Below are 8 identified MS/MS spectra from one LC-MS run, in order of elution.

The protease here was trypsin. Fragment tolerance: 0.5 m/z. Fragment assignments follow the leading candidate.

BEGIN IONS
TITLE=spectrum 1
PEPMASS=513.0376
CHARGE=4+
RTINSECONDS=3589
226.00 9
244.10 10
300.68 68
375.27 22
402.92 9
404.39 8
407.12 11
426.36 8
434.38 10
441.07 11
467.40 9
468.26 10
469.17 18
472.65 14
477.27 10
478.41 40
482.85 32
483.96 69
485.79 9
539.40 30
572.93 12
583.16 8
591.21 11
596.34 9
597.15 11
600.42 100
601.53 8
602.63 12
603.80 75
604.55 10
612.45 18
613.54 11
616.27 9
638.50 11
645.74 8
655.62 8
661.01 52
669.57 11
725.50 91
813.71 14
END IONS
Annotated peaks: 375.27 [y3 +LSR], 600.42 [y6 +PGA], 300.68 [y6++], 426.36 [b7++], 482.85 [b8++ +L], 539.40 [b9++ +L], 603.80 [b10++ +E], 661.01 [b11++ +N], 725.50 [b12++ +E], 483.96 [b12+++], 244.10 [y2-H2O], 407.12 [b3-H2O], 601.53 [y6 isotope]
Proposed sequence: MRHIISLLLENEPGALSR, 0.90
Monoisotopic mass: 2048.1201 Da

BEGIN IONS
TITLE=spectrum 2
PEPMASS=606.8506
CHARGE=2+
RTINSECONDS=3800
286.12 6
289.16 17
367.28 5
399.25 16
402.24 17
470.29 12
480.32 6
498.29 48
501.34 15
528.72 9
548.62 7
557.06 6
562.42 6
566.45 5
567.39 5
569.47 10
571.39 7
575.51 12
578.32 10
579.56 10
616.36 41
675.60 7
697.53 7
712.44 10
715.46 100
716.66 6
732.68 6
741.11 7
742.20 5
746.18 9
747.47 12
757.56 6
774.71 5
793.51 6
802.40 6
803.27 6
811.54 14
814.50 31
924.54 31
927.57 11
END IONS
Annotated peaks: 289.16 [y2 +NR], 402.24 [y3 +L], 501.34 [y4 +V], 616.36 [y5 +D], 715.46 [y6 +V], 814.50 [y7 +V], 927.57 [y8 +L], 528.72 [y9++ +E], 578.32 [y10++ +V], 286.12 [b3 +GVE], 399.25 [b4 +L], 498.29 [b5 +V], 712.44 [b7 +VD], 811.54 [b8 +V], 924.54 [b9 +L], 697.53 [y6-H2O], 480.32 [b5-H2O], 793.51 [b8-H2O], 470.29 [a5], 569.47 [y10-H2O++ or a6]
Proposed sequence: GVELVVDVLNR, 0.99
Monoisotopic mass: 1211.6874 Da

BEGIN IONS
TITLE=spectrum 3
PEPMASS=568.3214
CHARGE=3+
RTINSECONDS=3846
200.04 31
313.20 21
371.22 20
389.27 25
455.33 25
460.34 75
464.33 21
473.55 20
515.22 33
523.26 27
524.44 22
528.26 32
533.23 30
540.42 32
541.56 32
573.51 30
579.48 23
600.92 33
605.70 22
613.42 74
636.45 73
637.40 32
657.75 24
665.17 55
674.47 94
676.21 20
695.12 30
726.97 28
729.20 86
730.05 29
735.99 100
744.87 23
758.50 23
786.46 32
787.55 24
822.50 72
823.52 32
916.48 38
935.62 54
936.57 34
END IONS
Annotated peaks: 389.27 [y3 +EIK], 460.34 [y4 +A], 573.51 [y5 +I], 674.47 [y6 +T], 787.55 [y7 +L], 473.55 [y9++ +TG], 744.87 [y14++], 528.26 [b5], 758.50 [b7 +TE], 916.48 [b9 +TG], 515.22 [b10++ +L], 657.75 [b13++ +TIA], 464.33 [y9-H2O++], 579.48 [y11-H2O++], 613.42 [b12-H2O++], 371.22 [y3-H2O or a4]
Proposed sequence: LTALETETGLTIAEIK, 0.99
Monoisotopic mass: 1701.9400 Da

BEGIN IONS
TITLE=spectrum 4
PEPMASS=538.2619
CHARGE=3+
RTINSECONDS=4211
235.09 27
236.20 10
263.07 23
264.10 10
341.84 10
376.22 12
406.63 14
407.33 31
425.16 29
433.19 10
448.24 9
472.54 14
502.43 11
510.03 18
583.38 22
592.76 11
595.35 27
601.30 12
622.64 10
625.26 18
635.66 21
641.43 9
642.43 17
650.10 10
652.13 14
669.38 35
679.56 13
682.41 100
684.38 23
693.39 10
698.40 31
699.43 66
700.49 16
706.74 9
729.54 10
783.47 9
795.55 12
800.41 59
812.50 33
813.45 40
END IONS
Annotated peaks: 448.24 [y4], 595.35 [y5 +F], 813.45 [y7 +M(+15.99)A], 407.33 [y7++], 601.30 [y10++ +EQM], 693.39 [y12++ +AI], 669.38 [b6], 800.41 [b7 +M], 510.03 [b9++ +M(+15.99)A], 583.38 [b10++ +F], 698.40 [b12++ +ET]
Proposed sequence: LNAIEQMM(+15.99)AFETAK, 0.90
Monoisotopic mass: 1611.7637 Da

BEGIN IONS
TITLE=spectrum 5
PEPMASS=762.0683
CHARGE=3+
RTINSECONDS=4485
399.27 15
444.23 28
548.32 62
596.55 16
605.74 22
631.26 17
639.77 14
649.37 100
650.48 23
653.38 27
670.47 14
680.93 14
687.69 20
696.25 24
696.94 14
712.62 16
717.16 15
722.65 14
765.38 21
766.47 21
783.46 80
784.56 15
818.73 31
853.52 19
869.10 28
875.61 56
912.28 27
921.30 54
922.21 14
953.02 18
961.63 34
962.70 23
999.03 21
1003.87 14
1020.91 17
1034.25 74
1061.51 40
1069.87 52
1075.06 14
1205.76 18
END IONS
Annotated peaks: 548.32 [y5], 649.37 [y6 +T], 875.61 [y8 +LL], 1061.51 [y9 +W], 921.30 [y16++], 444.23 [b4], 670.47 [b6 +PE], 783.46 [b7 +I], 818.73 [b14++], 869.10 [b15++ +T], 1034.25 [b18++ +C(+57.02)VA], 1069.87 [b19++ +A], 631.26 [y6-H2O], 653.38 [b6-NH3], 765.38 [b7-H2O], 766.47 [b7-NH3], 650.48 [y6 isotope], 784.56 [b7 isotope]
Proposed sequence: QSDIPEIPELTWLLTC(+57.02)VAAK, 0.90
Monoisotopic mass: 2283.1821 Da

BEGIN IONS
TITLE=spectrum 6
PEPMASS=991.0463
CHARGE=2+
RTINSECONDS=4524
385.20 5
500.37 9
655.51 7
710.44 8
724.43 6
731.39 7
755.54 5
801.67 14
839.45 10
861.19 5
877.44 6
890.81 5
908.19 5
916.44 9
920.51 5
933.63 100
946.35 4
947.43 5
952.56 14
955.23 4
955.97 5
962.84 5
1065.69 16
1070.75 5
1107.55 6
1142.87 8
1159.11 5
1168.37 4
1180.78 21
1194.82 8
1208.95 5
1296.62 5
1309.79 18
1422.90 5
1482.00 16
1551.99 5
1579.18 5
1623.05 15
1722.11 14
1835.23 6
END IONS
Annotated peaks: 801.67 [y7], 916.44 [y8 +D], 1142.87 [y10 +LL], 1482.00 [y13 +PIE], 877.44 [y15++ +RD], 933.63 [y16++ +I], 385.20 [b3 +DIR], 500.37 [b4 +D], 710.44 [b6 +PI], 839.45 [b7 +E], 952.56 [b8 +L], 1065.69 [b9 +L], 1180.78 [b10 +D], 1309.79 [b11 +E], 1422.90 [b12 +I], 1551.99 [b13 +E], 1623.05 [b14 +A], 1722.11 [b15 +V], 1835.23 [b16 +L]
Proposed sequence: DIRDPIELLDEIEAVLK, 0.99
Monoisotopic mass: 1980.0779 Da

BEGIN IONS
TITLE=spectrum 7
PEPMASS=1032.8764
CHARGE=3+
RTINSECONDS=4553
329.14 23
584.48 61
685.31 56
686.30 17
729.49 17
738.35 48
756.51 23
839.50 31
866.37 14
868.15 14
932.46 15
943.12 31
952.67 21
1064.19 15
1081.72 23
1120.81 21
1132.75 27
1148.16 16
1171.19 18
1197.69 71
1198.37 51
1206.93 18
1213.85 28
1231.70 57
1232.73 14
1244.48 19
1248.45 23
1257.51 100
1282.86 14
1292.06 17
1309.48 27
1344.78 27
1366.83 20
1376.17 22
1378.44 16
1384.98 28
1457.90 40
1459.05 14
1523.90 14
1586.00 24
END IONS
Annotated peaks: 329.14 [y3 +PGR], 584.48 [y6 +PSA], 685.31 [y7 +T], 756.51 [y8 +A], 932.46 [b9], 1132.75 [b11 +EA], 1231.70 [b12 +V], 1344.78 [b13 +L], 1457.90 [b14 +L], 729.49 [b14++], 1586.00 [b15 +Q], 943.12 [b18++ +AEV], 1064.19 [b20++ +LE], 1120.81 [b21++ +L], 1171.19 [b22++ +T], 1206.93 [b23++ +A], 1257.51 [b24++ +T], 1384.98 [b27++ +PSA], 839.50 [y9-H2O], 952.67 [y10-H2O], 1081.72 [y11-H2O], 868.15 [y17-H2O++], 1309.48 [y25-H2O++], 1197.69 [b23-H2O++], 1248.45 [b24-H2O++], 686.30 [y7 isotope], 1232.73 [b12 isotope], 1459.05 [b14 isotope]
Proposed sequence: M(+15.99)GTGVDELLEAVLLQAEVLELTATPSAPGR, 0.90
Monoisotopic mass: 3095.6060 Da

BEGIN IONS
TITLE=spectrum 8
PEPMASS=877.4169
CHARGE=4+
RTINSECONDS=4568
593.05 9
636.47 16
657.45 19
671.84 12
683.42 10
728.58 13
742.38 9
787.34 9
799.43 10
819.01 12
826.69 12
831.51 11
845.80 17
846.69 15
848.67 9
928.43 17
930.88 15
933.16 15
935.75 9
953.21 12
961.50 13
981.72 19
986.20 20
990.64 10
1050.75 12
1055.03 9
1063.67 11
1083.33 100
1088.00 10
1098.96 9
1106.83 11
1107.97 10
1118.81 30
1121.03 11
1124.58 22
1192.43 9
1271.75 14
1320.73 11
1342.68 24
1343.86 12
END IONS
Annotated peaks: 683.42 [y5], 981.72 [y8 +LNA], 1083.33 [y21++], 1118.81 [y22++ +A], 1192.43 [y23++ +F], 961.50 [b9], 1124.58 [b10 +Y], 1271.75 [b11 +F], 1342.68 [b12 +A], 1055.03 [b20++], 1063.67 [y9-NH3], 826.69 [y16-H2O++ or b15++], 1343.86 [b12 isotope]
Proposed sequence: NPGDEGYIDYFAPIVADAEAGFGGVLNAYELMK, 0.90
Monoisotopic mass: 3505.6388 Da